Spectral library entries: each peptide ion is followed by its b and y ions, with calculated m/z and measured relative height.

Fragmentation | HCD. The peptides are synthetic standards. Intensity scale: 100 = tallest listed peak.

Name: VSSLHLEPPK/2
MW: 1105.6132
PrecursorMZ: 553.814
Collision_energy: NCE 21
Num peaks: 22
147.113 4 y(1)
187.108 10 b(2)
244.166 7 y(2)
274.140 5 b(3)
341.218 100 y(3)
360.706 4 y(6)++
387.224 3 b(4)
417.248 3 y(7)++
432.235 7 b(8)++
460.764 32 y(8)++
470.261 11 y(4)
480.761 6 b(9)++
504.280 35 y(9)++
524.283 15 b(5)
583.345 13 y(5)
637.367 12 b(6)
720.404 22 y(6)
766.409 85 b(7)
833.488 5 y(7)
863.462 7 b(8)
920.520 15 y(8)
1007.552 6 y(9)

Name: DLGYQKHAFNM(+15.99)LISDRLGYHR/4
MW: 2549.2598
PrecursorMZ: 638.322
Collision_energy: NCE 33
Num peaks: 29
175.119 41 y(1)
229.118 33 b(2)
286.140 20 b(3)
401.228 21 y(6)++
421.711 11 b(7)++
457.230 6 b(8)++
458.741 3 y(7)++
502.257 21 y(8)++
530.764 3 b(9)++
558.799 36 y(9)++
587.786 6 b(10)++
615.341 35 y(10)++
615.977 24 y(15)+++
645.347 5 y(5)
658.676 15 y(16)+++
688.859 14 y(11)++
701.362 15 y(17)+++
705.357 9 b(6)
745.880 23 y(12)++
755.716 12 y(18)+++
774.387 6 b(13)++
774.724 100 y(19)+++
812.418 6 y(20)+++
819.414 23 y(13)++
842.416 6 b(7)
854.933 30 y(14)++
923.462 42 y(15)++
987.510 11 y(16)++
1051.539 6 y(17)++

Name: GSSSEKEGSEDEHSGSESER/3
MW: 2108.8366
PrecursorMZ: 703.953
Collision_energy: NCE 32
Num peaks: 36
145.061 7 b(2)
175.119 18 y(1)
304.162 1 y(2)
319.125 3 b(4)
391.194 13 y(3)
444.694 49 y(8)++
448.167 7 b(5)
509.215 39 y(9)++
520.236 5 y(4)
547.218 1 b(11)++
566.729 12 y(10)++
576.262 4 b(6)
607.268 8 y(5)
631.250 3 y(11)++
664.290 57 y(6)
674.766 5 y(12)++
680.268 38 b(13)++
703.277 42 y(13)++
705.305 16 b(7)
723.784 20 b(14)++
751.322 100 y(7)
762.326 3 b(8)
767.798 36 y(14)++
831.846 32 y(15)++
849.358 1 b(9)
860.332 3 b(17)++
888.381 14 y(8)
896.367 9 y(16)++
939.883 9 y(17)++
968.370 4 b(19)++
978.401 3 b(10)
983.399 7 y(18)++
1017.423 4 y(9)
1093.428 20 b(11)
1132.450 3 y(10)
1222.471 14 b(12)

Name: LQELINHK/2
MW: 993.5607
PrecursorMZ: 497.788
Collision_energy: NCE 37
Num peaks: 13
147.113 21 y(1)
242.150 88 b(2)
256.153 1 y(4)++
284.172 100 y(2)
312.695 7 y(5)++
371.193 38 b(3)
398.215 95 y(3)
441.246 3 y(7)++
484.277 5 b(4)
511.299 46 y(4)
624.383 42 y(5)
753.425 62 y(6)
881.484 7 y(7)

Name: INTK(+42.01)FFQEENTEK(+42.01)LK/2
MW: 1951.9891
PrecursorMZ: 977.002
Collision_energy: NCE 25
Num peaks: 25
147.113 9 y(1)
228.134 13 b(2)
260.197 12 y(2)
329.182 8 b(3)
430.302 20 y(3)
499.287 20 b(4)
559.345 9 y(4)
646.356 17 b(5)
660.393 9 y(5)
774.436 19 y(6)
793.424 12 b(6)
812.914 20 y(12)++
863.438 37 y(13)++
903.478 35 y(7)
920.460 10 y(14)++
921.483 9 b(7)
1032.521 45 y(8)
1050.526 8 b(8)
1160.579 56 y(9)
1179.568 3 b(9)
1307.648 98 y(10)
1394.659 3 b(11)
1454.716 100 y(11)
1624.822 10 y(12)
1725.869 7 y(13)

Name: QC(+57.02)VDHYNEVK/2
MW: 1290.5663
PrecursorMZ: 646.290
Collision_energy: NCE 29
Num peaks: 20
147.113 88 y(1)
246.181 100 y(2)
289.096 31 b(2)
375.224 11 y(3)
388.165 4 b(3)
395.198 14 y(6)++
452.712 11 y(7)++
489.267 28 y(4)
502.246 12 y(8)++
523.703 23 b(8)++
582.261 28 y(9)++
640.251 4 b(5)
652.330 47 y(5)
789.389 51 y(6)
803.314 3 b(6)
904.416 59 y(7)
1003.484 57 y(8)
1046.400 29 b(8)
1145.468 14 b(9)
1163.515 11 y(9)

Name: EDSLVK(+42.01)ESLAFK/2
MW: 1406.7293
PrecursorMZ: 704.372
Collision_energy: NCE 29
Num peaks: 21
147.113 10 y(1)
245.077 8 b(2)
294.181 13 y(2)
332.109 19 b(3)
365.218 13 y(3)
432.745 5 y(7)++
445.193 9 b(4)
478.302 5 y(4)
482.279 16 y(8)++
538.821 6 y(9)++
544.261 4 b(5)
565.334 19 y(5)
582.337 2 y(10)++
694.377 40 y(6)
714.367 2 b(6)
843.409 1 b(7)
864.483 100 y(7)
963.551 58 y(8)
1076.635 9 y(9)
1163.667 10 y(10)
1278.694 1 y(11)

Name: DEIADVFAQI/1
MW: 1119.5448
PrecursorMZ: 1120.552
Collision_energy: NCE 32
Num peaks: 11
132.102 2 y(1)
245.077 100 b(2)
260.160 25 y(2)
331.198 5 y(3)
358.161 98 b(3)
429.198 47 b(4)
478.266 5 y(4)
544.225 91 b(5)
643.293 48 b(6)
790.362 16 b(7)
861.399 9 b(8)